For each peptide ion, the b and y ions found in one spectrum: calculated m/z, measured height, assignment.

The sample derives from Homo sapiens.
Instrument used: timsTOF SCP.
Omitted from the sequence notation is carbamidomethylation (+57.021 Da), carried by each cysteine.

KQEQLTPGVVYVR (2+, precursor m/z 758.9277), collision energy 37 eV
627.346 | 88 "b5" / 728.394 | 71 "b6" / 789.462 | 43 "y7" / 890.509 | 100 "y8" / 1003.594 | 49 "y9" / 1080.605 | 52 "b10"
1260.695 | 66 "y11" / 1388.753 | 45 "y12"

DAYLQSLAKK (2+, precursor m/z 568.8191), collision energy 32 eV
275.208 | 31 "y2" / 346.245 | 48 "y3" / 350.135 | 79 "b3" / 459.329 | 29 "y4" / 463.219 | 29 "b4" / 546.361 | 51 "y5"
591.277 | 23 "b5" / 674.420 | 71 "y6" / 678.309 | 13 "b6" / 787.504 | 100 "y7" / 862.430 | 28 "b8" / 950.567 | 20 "y8"

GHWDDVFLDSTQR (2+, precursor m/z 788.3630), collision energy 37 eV
381.167 | 61 "b3" / 491.257 | 72 "y4" / 496.194 | 85 "b4" / 710.289 | 61 "b6" / 866.437 | 100 "y7" / 965.505 | 62 "y8"

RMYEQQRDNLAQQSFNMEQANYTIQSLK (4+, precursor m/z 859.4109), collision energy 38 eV
475.287 | 70 "y4" / 554.254 | 100 "b8++" / 588.372 | 87 "y5" / 667.817 | 63 "b10++" / 689.419 | 47 "y6" / 703.336 | 88 "b11++"
767.365 | 79 "b12++" / 831.394 | 50 "b13++" / 852.483 | 50 "y7" / 874.910 | 44 "b14++" / 948.445 | 75 "b15++" / 992.473 | 46 "b7"
1005.466 | 24 "b16++" / 1037.563 | 54 "y9" / 1165.621 | 42 "y10"

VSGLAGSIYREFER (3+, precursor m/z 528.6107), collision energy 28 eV
244.129 | 35 "b3" / 428.250 | 13 "b5" / 506.764 | 20 "y7++" / 578.791 | 39 "y9++" / 580.273 | 17 "y4" / 614.309 | 69 "y10++"
699.362 | 69 "y12++" / 742.878 | 100 "y13++"

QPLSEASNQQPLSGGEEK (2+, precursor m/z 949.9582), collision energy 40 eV
462.219 | 41 "y4" / 519.241 | 100 "y5" / 606.273 | 59 "y6" / 816.410 | 17 "y8" / 1072.527 | 46 "y10"

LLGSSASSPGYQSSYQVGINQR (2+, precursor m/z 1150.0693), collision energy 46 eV
417.220 | 72 "y3" / 530.305 | 80 "y4" / 587.326 | 75 "y5" / 616.330 | 89 "b7" / 703.362 | 48 "b8" / 814.453 | 71 "y7"
977.516 | 61 "y8" / 1064.548 | 36 "y9" / 1148.558 | 41 "b12" / 1151.580 | 100 "y10" / 1596.776 | 49 "y14" / 1683.808 | 55 "y15"

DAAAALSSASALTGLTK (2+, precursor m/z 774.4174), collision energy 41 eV
258.108 | 68 "b3" / 329.146 | 25 "b4" / 400.183 | 100 "b5" / 418.266 | 5 "y4" / 513.267 | 66 "b6" / 519.314 | 86 "y5"
600.299 | 6 "b7" / 632.398 | 34 "y6" / 703.435 | 35 "y7" / 790.467 | 54 "y8" / 861.504 | 21 "y9" / 948.536 | 25 "y10"
1035.568 | 28 "y11" / 1148.652 | 43 "y12"

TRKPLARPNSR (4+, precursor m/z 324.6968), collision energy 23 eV
262.151 | 29 "y2" / 315.178 | 8 "y5++" / 350.696 | 100 "y6++" / 386.251 | 23 "b3" / 407.238 | 85 "y7++" / 455.764 | 37 "y8++"
473.247 | 37 "y4" / 483.304 | 29 "b4" / 700.385 | 26 "y6"

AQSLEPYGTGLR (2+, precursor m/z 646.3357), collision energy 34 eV
287.135 | 60 "b3" / 400.219 | 77 "b4" / 503.294 | 54 "y5" / 529.262 | 100 "b5" / 626.314 | 67 "b6" / 666.357 | 44 "y6"
763.410 | 87 "y7" / 892.452 | 41 "y8" / 1005.536 | 33 "y9" / 1092.568 | 24 "y10"